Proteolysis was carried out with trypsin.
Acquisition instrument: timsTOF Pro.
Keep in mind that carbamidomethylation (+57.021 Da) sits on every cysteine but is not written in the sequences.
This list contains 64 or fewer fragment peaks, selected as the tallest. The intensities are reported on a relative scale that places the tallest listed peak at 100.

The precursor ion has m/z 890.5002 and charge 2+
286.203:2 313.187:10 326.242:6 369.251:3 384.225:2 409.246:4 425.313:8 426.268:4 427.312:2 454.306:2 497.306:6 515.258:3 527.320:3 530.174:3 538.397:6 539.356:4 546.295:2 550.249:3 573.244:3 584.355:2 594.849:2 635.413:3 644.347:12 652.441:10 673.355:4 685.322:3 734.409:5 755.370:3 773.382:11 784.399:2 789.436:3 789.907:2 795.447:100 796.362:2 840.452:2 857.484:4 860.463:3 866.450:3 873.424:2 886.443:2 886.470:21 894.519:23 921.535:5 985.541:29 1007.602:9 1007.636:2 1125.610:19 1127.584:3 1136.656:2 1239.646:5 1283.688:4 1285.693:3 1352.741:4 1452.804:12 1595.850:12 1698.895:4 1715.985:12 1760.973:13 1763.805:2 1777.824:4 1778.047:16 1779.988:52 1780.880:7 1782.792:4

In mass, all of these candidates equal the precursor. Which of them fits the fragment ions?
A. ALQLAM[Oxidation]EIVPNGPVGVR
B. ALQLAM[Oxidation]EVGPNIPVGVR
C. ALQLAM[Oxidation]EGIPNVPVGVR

The peptide is ALQLAM[Oxidation]EIVPNGPVGVR (A).

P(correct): 99%
Annotated peaks:
b3	313.187
b4-NH3	409.246
b4	426.268
b5	497.306
y5	527.320
y6	584.355
b6	644.347
y14^2+	734.409
b7-H2O	755.370
b7	773.382
y15-H2O^2+	789.436
y15-NH3^2+	789.907
y8	795.447
b8	886.470
y9	894.519
b9	985.541
y10	1007.602
y11	1136.656
y12	1283.688
y15	1595.850
parent	1779.988